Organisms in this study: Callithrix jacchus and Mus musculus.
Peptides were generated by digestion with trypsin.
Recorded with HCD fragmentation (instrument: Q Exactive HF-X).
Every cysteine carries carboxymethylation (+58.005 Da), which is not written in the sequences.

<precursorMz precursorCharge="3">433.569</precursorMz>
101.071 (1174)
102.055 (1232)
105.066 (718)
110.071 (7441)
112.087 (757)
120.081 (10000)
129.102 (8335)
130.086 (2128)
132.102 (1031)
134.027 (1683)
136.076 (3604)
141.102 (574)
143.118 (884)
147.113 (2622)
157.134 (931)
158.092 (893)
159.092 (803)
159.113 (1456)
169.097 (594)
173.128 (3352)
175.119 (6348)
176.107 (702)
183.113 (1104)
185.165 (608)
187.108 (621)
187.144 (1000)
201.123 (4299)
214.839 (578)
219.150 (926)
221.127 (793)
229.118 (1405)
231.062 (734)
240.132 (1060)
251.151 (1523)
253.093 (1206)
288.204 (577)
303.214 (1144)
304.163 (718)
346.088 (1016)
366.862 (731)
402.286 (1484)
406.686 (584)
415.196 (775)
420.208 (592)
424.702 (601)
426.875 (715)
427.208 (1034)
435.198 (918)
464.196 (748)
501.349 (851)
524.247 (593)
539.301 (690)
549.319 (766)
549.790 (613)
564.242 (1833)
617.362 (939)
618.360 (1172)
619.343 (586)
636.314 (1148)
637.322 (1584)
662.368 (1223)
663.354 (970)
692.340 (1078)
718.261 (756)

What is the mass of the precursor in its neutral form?
Result 1297.685 Da; calc: (m/z − 1.00728) × 3.

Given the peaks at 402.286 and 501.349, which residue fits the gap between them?
Measured gap 99.063 versus residue mass 99.068: a match to valine (V).

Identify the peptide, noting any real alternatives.
SLHDALCVVKR (prob. 99%)

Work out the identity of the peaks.
mz,ion
110.071,Imm-H
112.087,Imm-R-17
158.092,y1-17
173.128,a2
175.119,y1
183.113,b2-18
201.123,b2
303.214,y2
366.862,y9^3
402.286,y3
435.198,b4-18
501.349,y4
524.247,b5
549.790,y9^2
637.322,b6
662.368,y5